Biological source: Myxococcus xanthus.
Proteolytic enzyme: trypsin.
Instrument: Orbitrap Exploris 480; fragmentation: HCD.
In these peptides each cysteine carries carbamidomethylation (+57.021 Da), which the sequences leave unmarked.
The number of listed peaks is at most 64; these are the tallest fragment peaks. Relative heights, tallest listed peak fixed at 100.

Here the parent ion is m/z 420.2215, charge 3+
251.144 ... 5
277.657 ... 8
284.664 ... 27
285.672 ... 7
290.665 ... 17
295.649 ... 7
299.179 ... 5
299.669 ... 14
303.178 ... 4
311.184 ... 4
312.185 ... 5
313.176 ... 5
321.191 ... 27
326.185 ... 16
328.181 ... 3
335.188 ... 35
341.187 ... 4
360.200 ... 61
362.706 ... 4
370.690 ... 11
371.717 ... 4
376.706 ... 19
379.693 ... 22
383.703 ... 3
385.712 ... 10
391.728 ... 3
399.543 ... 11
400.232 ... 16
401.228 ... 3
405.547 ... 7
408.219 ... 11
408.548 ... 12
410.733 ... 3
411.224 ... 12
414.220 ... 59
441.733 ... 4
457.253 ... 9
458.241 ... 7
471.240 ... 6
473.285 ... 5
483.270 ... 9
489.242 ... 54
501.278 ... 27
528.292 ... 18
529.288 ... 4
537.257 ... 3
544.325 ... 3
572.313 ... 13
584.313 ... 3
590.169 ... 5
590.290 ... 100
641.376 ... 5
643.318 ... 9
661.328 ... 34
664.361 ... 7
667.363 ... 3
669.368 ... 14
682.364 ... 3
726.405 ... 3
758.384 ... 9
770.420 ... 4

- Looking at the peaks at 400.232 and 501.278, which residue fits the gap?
  The gap comes to 101.046. The residue that fits is threonine (T), residue mass 101.048.

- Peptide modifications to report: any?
  No.

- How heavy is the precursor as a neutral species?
  Neutral mass = 3 × (m/z − 1.00728) = 1257.643 Da.

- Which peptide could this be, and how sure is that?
  RKDTPATEGQR (0.99)

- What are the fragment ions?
  303.178,y2
360.200,y3
489.242,y4
590.290,y5
295.649,y5++
661.328,y6
758.384,y7
379.693,y7++
400.232,b3
501.278,b4
251.144,b4++
299.669,b5++
669.368,b6
335.188,b6++
770.420,b7
385.712,b7++
643.318,y6-H2O
370.690,y7-H2O++
483.270,b4-H2O
290.665,b5-H2O++
326.185,b6-H2O++
376.706,b7-H2O++
473.285,a4
641.376,a6
414.220,p-H2O+++